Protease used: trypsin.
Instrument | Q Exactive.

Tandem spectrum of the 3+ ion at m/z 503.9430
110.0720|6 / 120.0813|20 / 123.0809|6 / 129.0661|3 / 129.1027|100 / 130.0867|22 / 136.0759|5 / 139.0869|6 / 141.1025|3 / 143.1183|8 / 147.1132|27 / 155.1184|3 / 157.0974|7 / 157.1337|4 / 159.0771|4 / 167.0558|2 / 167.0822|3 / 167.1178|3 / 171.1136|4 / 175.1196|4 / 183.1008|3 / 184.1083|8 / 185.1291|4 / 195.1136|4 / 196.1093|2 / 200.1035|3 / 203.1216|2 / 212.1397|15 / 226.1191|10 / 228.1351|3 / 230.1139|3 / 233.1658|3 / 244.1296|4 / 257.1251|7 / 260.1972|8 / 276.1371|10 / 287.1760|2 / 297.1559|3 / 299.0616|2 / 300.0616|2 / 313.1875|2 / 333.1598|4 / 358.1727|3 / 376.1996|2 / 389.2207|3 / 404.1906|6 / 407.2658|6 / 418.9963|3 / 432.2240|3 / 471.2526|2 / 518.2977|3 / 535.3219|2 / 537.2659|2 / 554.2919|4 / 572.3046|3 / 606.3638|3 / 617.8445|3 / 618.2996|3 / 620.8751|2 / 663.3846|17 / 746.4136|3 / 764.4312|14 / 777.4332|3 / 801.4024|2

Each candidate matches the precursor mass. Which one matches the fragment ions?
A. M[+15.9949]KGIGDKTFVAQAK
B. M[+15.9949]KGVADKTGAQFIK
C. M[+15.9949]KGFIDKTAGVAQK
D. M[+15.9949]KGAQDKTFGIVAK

B

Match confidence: 99%
Annotation:
120.0813  imm F
129.1027  y1-H2O+
130.0867  y1-NH3+
147.1132  y1+
167.0822  b3++
212.1397  b2-CH4SO+
228.1351  GVA internal
230.1139  TGA internal
257.1251  GAQ internal
260.1972  y2+
276.1371  b2+
333.1598  b3+
358.1727  TGAQ internal
389.2207  QFI internal
404.1906  GAQF internal
407.2658  y3+
432.2240  b4+
518.2977  y4-NH3+
535.3219  y4+
554.2919  b6-CH4SO+
606.3638  y5+
617.8445  y12++
618.2996  b6+
663.3846  y6+
746.4136  y7-H2O+
764.4312  y7+